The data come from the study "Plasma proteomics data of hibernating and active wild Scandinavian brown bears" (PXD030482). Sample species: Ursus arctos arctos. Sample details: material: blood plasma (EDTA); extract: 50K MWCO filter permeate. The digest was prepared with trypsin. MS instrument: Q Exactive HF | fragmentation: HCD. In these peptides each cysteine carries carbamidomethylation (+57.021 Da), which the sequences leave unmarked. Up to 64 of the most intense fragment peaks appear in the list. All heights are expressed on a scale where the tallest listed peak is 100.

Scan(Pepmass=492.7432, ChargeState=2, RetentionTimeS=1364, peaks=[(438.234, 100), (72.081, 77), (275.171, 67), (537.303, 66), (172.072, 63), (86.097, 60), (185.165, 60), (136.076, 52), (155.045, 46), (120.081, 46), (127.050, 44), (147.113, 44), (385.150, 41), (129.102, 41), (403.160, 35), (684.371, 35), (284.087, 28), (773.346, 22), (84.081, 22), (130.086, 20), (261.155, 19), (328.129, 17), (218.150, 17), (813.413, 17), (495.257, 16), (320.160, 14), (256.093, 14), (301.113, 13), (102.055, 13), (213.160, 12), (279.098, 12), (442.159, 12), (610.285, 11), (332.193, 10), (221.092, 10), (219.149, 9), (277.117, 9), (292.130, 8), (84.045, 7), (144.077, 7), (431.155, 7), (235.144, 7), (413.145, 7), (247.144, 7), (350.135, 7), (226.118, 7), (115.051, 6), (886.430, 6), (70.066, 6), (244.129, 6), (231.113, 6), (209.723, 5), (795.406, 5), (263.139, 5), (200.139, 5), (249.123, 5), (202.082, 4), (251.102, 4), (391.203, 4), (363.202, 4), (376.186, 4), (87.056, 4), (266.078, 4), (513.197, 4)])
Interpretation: GNEFVYGAK
Conf.: confident, 99%
Mods: none
Molecular formula: C45H65N11O14
Monoisotopic mass: 983.4712 Da
Share of listed intensity explained: 65%
Cleavages seen: 7 of 8
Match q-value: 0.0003
Observed mass: 983.472 Da
Residues whose order the peaks leave open: G1-N2
Ion assignments:
- 438.234: y4
- 72.081: V immonium
- 275.171: y3
- 537.303: y5
- 172.072: b2
- 136.076: Y immonium
- 155.045: b2-NH3
- 120.081: F immonium
- 147.113: y1
- 129.102: y1-H2O
- 684.371: y6
- 284.087: b3-NH3
- 84.081: K-NH3 immonium
- 130.086: y1-NH3
- 218.150: y2
- 813.413: y7
- 320.160: internal VYG
- 301.113: b3
- 102.055: E immonium
- 221.092: internal YG
- 219.149: internal FV-CO
- 277.117: internal EF
- 292.130: internal YGA
- 84.045: E-H2O immonium
- 144.077: a2
- 431.155: b4-NH3
- 235.144: internal VY-CO
- 247.144: internal FV
- 795.406: y7-H2O
- 263.139: internal VY
- 200.139: y2-H2O
- 249.123: internal EF-CO
- 376.186: internal EFV
- 87.056: N immonium